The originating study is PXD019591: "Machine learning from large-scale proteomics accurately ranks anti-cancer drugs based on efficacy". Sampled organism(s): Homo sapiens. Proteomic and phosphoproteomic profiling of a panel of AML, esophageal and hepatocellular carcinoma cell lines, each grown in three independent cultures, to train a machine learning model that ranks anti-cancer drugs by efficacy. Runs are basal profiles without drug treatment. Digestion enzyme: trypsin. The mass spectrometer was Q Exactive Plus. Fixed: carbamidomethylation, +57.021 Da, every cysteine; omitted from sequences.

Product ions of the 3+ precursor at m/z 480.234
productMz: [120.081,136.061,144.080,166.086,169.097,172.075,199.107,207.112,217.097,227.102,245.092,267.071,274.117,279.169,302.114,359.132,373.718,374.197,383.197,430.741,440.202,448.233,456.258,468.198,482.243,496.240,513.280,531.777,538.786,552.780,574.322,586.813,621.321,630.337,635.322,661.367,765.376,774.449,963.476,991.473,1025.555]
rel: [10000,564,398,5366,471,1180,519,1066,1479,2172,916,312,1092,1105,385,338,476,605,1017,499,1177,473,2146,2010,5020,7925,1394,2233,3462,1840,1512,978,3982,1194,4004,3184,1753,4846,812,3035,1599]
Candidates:
  VS[Phospho]FGGHLRPELF | 0.99
Mods: phosphorylation on S2
Molecular formula: C64H96N17O19P
Calculated mass: 1437.6806 Da
Share of listed intensity explained: 48%
Cleavages seen: 7 of 11
Observed mass: 1437.680 Da
Order taken from the database: V1-S2, R8-E10
Identified fragments:
mz,ion
166.086,y1
279.169,y2
661.367,y5
774.449,y6
456.258,y7^2
1025.555,y9
513.280,y9^2
586.813,y10^2
267.071,b2
621.321,y11-H3PO4^2
169.097,b2-H3PO4
531.777,b10-H3PO4^2
199.107,internal PE-CO
227.102,internal PE
120.081,imm(F)